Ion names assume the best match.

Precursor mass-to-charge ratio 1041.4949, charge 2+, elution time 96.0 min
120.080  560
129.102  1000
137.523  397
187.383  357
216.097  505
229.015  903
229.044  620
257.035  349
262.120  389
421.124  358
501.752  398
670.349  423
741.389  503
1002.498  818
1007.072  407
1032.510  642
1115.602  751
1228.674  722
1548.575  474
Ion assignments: 120.080: imm F, 501.752: b9++, 670.349: b6, 741.389: b7, 1002.498: b9, 1228.674: b11
Top hit: KNENLAANFLLSQNFDDE
Confidence in the match: 0.90
Alternative assignments: none found
Modified residues: none
Formula: C90H136N24O33
Theoretical neutral mass: 2080.9702 Da
Mass error: +2.4 ppm
Bonds covered: 4 of 17
Precursor neutral mass: 2080.975 Da

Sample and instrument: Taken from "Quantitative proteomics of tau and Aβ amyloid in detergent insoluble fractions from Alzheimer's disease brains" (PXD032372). Organism of origin: Homo sapiens. Sample details: material: frontal cortex; clinical group: Alzheimer's disease. The digest was prepared with Lys-N. The peptide ions were fragmented by HCD; the mass spectrometer was Orbitrap Eclipse.